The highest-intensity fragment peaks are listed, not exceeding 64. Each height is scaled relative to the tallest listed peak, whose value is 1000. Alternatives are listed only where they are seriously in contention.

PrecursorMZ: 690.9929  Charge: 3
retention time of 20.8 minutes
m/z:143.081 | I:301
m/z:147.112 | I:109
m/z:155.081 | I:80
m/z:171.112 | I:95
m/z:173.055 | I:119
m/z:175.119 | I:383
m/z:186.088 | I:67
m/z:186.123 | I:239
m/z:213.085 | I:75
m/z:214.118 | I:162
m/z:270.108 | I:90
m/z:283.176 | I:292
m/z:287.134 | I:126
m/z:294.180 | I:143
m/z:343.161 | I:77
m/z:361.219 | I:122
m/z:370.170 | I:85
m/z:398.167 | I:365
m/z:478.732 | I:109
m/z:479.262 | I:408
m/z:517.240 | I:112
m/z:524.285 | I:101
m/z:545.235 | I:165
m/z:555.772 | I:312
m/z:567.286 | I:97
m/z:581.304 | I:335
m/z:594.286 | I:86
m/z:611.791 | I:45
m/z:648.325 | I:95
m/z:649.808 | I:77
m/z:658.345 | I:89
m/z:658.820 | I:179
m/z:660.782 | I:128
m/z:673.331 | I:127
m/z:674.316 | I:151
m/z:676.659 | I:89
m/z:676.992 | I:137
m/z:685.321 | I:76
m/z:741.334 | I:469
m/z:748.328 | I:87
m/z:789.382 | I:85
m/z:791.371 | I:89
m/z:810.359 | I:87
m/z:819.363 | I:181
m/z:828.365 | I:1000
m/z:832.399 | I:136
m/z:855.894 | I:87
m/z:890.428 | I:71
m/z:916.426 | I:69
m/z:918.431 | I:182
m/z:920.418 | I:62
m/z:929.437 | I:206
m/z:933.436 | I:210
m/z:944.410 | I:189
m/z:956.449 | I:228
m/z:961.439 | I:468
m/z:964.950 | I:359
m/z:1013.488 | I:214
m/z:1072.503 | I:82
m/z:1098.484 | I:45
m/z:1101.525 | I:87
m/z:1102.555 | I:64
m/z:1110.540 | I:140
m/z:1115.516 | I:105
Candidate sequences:
1) [Carbamyl]-VAFERGEEPGKSC[Carbamidomethyl]GYSVR [0.99]
Chemical formula: C87H135N27O30S
Precursor error: -1.0 ppm
Bonds covered: 13 of 17
Protein: ATP-dependent RNA helicase A (DHX9, Q08211)
Residues: 457-474
Organism: Homo sapiens
Fragment ions:
m/z:143.081 | I:301 | ion:b1
m/z:147.112 | I:109 | ion:?
m/z:155.081 | I:80 | ion:int(PG)
m/z:171.112 | I:95 | ion:?
m/z:173.055 | I:119 | ion:?
m/z:175.119 | I:383 | ion:y1
m/z:186.088 | I:67 | ion:?
m/z:186.123 | I:239 | ion:a2
m/z:213.085 | I:75 | ion:?
m/z:214.118 | I:162 | ion:b2
m/z:270.108 | I:90 | ion:?
m/z:283.176 | I:292 | ion:int(PGK)
m/z:287.134 | I:126 | ion:?
m/z:294.180 | I:143 | ion:?
m/z:343.161 | I:77 | ion:?
m/z:361.219 | I:122 | ion:y3
m/z:370.170 | I:85 | ion:?
m/z:398.167 | I:365 | ion:?
m/z:478.732 | I:109 | ion:y8++
m/z:479.262 | I:408 | ion:?
m/z:517.240 | I:112 | ion:?
m/z:524.285 | I:101 | ion:y4
m/z:545.235 | I:165 | ion:?
m/z:555.772 | I:312 | ion:y10++
m/z:567.286 | I:97 | ion:?
m/z:581.304 | I:335 | ion:y5
m/z:594.286 | I:86 | ion:?
m/z:611.791 | I:45 | ion:y11-NH3++
m/z:648.325 | I:95 | ion:?
m/z:649.808 | I:77 | ion:?
m/z:658.345 | I:89 | ion:?
m/z:658.820 | I:179 | ion:?
m/z:660.782 | I:128 | ion:?
m/z:673.331 | I:127 | ion:?
m/z:674.316 | I:151 | ion:?
m/z:676.659 | I:89 | ion:?
m/z:676.992 | I:137 | ion:?
m/z:685.321 | I:76 | ion:precursor-NH3+++
m/z:741.334 | I:469 | ion:y6
m/z:748.328 | I:87 | ion:?
m/z:789.382 | I:85 | ion:?
m/z:791.371 | I:89 | ion:y14++
m/z:810.359 | I:87 | ion:y7-H2O
m/z:819.363 | I:181 | ion:?
m/z:828.365 | I:1000 | ion:y7
m/z:832.399 | I:136 | ion:b7
m/z:855.894 | I:87 | ion:b15++
m/z:890.428 | I:71 | ion:?
m/z:916.426 | I:69 | ion:?
m/z:918.431 | I:182 | ion:?
m/z:920.418 | I:62 | ion:y16-H2O++
m/z:929.437 | I:206 | ion:y16++
m/z:933.436 | I:210 | ion:a8
m/z:944.410 | I:189 | ion:b8-NH3
m/z:956.449 | I:228 | ion:y8
m/z:961.439 | I:468 | ion:b8
m/z:964.950 | I:359 | ion:y17++
m/z:1013.488 | I:214 | ion:y9
m/z:1072.503 | I:82 | ion:?
m/z:1098.484 | I:45 | ion:b10-NH3
m/z:1101.525 | I:87 | ion:?
m/z:1102.555 | I:64 | ion:?
m/z:1110.540 | I:140 | ion:y10
m/z:1115.516 | I:105 | ion:b10

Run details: Sample species: Homo sapiens. Sample conditions: material: lung tissue; clinical group: lung squamous cell carcinoma tumor; method: label-free LC-MS/MS, Q Exactive, basic reversed-phase fractionation; fraction: bRPLC fraction 08. Cleavage enzyme: trypsin. Fragmented using HCD.